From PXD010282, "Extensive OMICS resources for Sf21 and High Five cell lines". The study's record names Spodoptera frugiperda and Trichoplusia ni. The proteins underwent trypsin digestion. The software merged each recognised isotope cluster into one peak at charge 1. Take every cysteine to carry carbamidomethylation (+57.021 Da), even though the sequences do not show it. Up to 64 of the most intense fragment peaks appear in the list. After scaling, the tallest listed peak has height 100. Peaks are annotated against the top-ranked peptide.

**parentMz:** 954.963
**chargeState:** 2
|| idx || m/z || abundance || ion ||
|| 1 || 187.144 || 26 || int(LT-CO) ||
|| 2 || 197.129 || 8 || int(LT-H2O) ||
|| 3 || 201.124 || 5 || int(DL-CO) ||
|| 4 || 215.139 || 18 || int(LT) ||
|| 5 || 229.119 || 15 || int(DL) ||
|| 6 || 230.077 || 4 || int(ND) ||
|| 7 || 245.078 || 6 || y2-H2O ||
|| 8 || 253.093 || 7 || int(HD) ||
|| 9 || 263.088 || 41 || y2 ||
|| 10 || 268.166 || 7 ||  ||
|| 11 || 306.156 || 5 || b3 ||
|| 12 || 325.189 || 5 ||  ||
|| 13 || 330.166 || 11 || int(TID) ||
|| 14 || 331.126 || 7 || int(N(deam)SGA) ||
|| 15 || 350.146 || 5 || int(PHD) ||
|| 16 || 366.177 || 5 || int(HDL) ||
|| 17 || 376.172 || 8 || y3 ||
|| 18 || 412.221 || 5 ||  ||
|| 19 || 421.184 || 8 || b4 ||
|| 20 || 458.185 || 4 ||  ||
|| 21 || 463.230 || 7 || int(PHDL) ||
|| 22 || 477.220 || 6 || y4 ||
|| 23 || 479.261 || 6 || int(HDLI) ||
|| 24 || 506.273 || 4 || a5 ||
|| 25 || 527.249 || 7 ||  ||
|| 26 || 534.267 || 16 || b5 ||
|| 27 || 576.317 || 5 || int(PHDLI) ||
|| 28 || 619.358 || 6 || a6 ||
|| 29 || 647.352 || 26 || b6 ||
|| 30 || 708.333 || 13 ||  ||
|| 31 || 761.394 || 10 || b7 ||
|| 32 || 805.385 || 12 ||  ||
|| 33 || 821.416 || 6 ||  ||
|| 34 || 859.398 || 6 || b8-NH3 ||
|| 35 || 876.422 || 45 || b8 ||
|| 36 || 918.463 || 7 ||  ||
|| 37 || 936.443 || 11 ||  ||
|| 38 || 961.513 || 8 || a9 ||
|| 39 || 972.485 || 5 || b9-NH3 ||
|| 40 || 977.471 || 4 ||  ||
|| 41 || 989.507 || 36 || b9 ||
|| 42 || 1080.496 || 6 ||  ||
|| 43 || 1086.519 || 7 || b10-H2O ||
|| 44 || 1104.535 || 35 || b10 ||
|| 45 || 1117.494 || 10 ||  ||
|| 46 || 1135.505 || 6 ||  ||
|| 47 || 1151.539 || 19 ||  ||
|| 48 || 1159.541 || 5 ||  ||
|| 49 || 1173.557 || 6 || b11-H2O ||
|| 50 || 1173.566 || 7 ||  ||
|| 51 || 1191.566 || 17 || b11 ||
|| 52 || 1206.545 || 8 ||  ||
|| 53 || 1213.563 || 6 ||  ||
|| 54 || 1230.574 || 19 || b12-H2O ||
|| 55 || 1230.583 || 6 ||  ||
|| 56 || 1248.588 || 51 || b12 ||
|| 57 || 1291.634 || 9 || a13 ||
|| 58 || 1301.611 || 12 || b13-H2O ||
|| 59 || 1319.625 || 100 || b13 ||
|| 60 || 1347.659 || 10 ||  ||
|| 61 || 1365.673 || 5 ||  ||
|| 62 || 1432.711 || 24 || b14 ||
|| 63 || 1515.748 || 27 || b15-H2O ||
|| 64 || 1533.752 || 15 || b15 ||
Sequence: APHDLINDIN(deam)SGALTIDE, 0.99
Mods: deamidation on N10; Theoretical neutral mass: 1907.9113 Da; Bond coverage: 14 of 17; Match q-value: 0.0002; Protein match: Large ribosomal subunit protein uL11 (LOC113505482, A0A7E5WT84); Location: 147-164; Species: Trichoplusia ni; Observed mass: 1907.911 Da; Order taken from the database: A1-H3, D17-E18